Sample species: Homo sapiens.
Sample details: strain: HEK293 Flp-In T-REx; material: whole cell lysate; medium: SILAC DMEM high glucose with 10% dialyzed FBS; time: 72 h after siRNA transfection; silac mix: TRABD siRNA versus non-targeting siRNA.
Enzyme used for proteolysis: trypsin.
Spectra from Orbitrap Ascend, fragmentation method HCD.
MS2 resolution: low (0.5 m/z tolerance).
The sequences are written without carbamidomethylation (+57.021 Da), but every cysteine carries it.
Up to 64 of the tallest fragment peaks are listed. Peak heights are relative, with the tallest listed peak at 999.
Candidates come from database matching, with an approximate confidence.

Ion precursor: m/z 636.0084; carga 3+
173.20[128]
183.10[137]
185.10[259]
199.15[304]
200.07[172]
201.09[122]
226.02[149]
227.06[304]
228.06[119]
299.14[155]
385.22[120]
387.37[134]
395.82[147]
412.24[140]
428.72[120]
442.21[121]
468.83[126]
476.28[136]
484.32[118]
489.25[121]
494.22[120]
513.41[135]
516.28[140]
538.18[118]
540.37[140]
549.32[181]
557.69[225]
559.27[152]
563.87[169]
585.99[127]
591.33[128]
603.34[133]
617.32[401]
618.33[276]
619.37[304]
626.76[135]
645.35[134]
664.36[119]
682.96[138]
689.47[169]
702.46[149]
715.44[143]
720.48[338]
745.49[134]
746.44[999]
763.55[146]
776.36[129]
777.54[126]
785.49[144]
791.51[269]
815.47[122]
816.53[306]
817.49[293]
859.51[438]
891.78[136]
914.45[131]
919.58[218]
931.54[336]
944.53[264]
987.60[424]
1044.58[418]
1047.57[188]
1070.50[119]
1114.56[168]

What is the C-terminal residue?
Arginine, written R.

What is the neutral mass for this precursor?
Multiplying (m/z − 1.00728) by 3 gives a neutral mass of 1905.003 Da.

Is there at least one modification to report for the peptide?
Yes: a heavy SILAC label on R2 and a heavy SILAC label on R16.

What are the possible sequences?
IR[+10.0083]EPLTAQQLETTTER[+10.0083] 99%

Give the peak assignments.
185.10 is y1, 494.22 is y8++, 516.28 is y4, 617.32 is y5, 619.37 is b5, 645.35 is b11++, 702.46 is b6-H2O, 720.48 is b6, 746.44 is y6, 763.55 is a7, 791.51 is b7, 859.51 is y7, 919.58 is b8, 987.60 is y8, 1047.57 is b9

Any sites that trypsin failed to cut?
No missed sites.

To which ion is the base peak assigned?
m/z 746.44 is assigned as y6, that is, the last 6 residues (ETTTER), charge 1+.